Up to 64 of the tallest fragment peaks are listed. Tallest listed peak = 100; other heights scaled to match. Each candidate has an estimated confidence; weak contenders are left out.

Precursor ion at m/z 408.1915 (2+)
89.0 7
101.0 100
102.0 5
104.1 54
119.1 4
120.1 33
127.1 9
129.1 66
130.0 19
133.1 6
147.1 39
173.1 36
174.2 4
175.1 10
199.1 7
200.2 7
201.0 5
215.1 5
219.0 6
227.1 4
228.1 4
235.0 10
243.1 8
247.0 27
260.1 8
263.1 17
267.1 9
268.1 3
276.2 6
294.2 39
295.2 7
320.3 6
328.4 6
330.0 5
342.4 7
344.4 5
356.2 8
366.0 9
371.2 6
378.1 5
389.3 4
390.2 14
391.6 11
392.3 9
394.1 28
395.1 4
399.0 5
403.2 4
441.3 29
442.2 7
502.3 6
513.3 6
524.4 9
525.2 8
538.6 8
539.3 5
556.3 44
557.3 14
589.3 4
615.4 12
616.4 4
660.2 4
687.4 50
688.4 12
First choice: GAMDFFK (prob. 99%)
Formula: C38H54N8O10S
Monoisotopic mass: 814.3684 Da
Precursor mass error: +0.1 ppm
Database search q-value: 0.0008
Measured neutral mass: 814.368 Da
Stretches of unproven order: G1-A2
Peak identities: 101.0: a2, 104.1: imm. M, 120.1: imm. F, 129.1: b2, 147.1: y1, 260.1: b3, 276.2: y2-18, 294.2: y2, 441.3: y3, 442.2: y3 M+1, 539.3: y4-17, 556.3: y4, 557.3: y4 M+1, 687.4: y5, 688.4: y5 M+1

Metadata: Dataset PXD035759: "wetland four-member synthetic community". Sample conditions: organism: Ruminiclostridium cellulolyticum + Desulfovibrio vulgaris + Methanospirillum hungatei + Methanosaeta concilii; strain: H10 + Hildenborough + JF-1 + GP6; material: cells (quad-culture cell pellet); medium: modified VM medium with 10 g/L cellulose. The peptides result from digestion with trypsin. Acquired on LTQ Orbitrap Elite with HCD. Low-resolution MS/MS; allow 0.5 m/z on fragment masses.